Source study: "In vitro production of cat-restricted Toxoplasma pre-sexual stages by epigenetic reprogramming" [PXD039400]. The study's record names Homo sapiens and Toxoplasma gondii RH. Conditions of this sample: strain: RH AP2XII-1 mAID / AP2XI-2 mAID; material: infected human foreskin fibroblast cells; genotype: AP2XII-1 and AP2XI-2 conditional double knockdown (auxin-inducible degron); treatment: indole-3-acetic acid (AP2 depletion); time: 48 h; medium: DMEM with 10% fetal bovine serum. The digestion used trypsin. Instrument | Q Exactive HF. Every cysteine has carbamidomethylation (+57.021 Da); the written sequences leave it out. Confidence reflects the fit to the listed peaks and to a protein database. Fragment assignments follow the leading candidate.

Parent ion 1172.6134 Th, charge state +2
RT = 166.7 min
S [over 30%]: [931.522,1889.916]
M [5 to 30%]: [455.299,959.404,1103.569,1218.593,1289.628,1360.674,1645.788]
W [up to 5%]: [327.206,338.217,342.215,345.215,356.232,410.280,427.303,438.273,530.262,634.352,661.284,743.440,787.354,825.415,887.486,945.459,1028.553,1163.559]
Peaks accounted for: 338.217 -> b3-H2O; 356.232 -> b3; 427.303 -> a4; 438.273 -> b4-NH3; 455.299 -> b4; 530.262 -> int. PFGLD; 634.352 -> y6; 931.522 -> y9; 945.459 -> y19²⁺; 1028.553 -> y10-H2O; 1103.569 -> y11; 1218.593 -> y12; 1289.628 -> y13; 1360.674 -> y14; 1645.788 -> y17; 1889.916 -> y19
Proposed peptide: KNIVPFGLDAADGDPSLSATTVR - probable, 90%
Mods: none | Formula: C102H166N28O35 | Monoisotopic mass: 2343.2070 Da | Precursor mass error: +2.2 ppm | Intensity explained: 92% | Bonds covered: 9 of 22 | Source protein: Eukaryotic translation initiation factor 3 subunit G (BN1205_013280, A0A0F7UU07) | Taxon: Toxoplasma gondii | Neutral mass: 2343.212 Da | Residues whose order the peaks leave open: K1-I3, P5-F6, G7-D9, G13-D14, P15-L17, S18-R23